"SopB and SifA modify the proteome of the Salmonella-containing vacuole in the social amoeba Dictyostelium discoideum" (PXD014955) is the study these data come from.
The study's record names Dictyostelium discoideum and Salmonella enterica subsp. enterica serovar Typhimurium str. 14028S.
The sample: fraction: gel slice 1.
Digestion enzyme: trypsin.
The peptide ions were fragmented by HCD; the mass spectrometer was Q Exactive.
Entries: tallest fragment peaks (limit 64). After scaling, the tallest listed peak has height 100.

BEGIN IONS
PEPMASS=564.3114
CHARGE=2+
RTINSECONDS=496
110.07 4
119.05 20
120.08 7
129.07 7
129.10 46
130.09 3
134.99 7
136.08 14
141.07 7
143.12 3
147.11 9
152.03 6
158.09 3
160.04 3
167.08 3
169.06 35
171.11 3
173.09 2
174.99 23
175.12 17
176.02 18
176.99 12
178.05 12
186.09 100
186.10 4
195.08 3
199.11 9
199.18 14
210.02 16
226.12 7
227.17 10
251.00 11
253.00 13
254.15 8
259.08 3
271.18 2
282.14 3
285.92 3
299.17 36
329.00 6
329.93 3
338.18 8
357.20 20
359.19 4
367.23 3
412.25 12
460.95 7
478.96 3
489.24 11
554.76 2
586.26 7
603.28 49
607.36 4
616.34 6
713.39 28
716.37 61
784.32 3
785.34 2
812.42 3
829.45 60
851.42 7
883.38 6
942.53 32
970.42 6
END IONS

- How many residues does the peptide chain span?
  Length: 10 residues.

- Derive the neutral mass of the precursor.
  Subtract 1.00728 from the m/z and multiply the result by 2: 1126.608 Da.

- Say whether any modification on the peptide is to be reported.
  None to report.

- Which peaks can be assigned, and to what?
  175.12: y1 +R
489.24: y4 +GQE
603.28: y5 +N
716.37: y6 +I
829.45: y7 +L
942.53: y8 +I
186.09: b2 +GQ
299.17: b3 +I
412.25: b4 +L
586.26: y5-NH3
812.42: y7-NH3
169.06: b2-NH3
282.14: b3-NH3
158.09: a2
271.18: a3
199.18: internal IL-CO
227.17: internal IL

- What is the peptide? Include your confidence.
  GQILINGQER [near certain, 99%]

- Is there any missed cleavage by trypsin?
  None.

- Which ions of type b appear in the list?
  b2, b3 and b4.

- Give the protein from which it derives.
  ABC transporter G family member 2 (abcG2, Q9NGP5, Dictyostelium discoideum), residues 779 to 788 (shared; other genes: 1).